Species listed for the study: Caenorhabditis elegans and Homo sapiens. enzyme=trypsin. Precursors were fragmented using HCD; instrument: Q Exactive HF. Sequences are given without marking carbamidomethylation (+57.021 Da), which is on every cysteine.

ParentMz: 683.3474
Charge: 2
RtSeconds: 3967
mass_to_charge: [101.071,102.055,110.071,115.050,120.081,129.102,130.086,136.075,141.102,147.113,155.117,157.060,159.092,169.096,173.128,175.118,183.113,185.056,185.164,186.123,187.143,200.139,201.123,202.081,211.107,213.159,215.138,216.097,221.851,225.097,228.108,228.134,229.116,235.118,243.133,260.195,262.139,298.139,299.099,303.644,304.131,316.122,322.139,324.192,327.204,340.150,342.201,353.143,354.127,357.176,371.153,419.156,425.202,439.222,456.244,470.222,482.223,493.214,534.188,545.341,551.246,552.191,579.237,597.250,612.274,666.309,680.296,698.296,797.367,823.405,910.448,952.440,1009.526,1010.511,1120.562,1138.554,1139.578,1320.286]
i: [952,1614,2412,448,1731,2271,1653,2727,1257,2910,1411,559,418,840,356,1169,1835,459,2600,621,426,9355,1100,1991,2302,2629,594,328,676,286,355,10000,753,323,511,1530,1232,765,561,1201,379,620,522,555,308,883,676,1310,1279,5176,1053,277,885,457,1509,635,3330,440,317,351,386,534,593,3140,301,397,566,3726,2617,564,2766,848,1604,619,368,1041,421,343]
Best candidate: NLEVIVTN[+0.9840]GYDK
Chance of being right: 0.99
Modifications: deamidation on N8
Intensity explained: 69%
Cleavages seen: 10 of 11
Protein's organism: Homo sapiens
Residues the ladder does not order: N1-L2
Annotation:
ion	m/z
b2+	228.134
a2+	200.139
b3+	357.176
y6+	698.296
y4+	482.223
y5+	597.250
y1+	147.113
y8+	910.448
imm Y	136.075
VI internal	213.159
y7+	797.367
VI-CO internal	185.164
b2-NH3+	211.107
y1-H2O+	129.102
VT-H2O internal	183.113
y1-NH3+	130.086
imm E	102.055
y9+	1009.526
b4+	456.244
y2+	262.139
VT internal	201.123
y10+	1138.554
y3+	425.202
b3-NH3+	340.150
EV internal	229.116
LEV internal	342.201
LE-CO internal	215.138
y5-H2O+	579.237
LEV-H2O internal	324.192
LE internal	243.133
b4-NH3+	439.222
VT-CO internal	173.128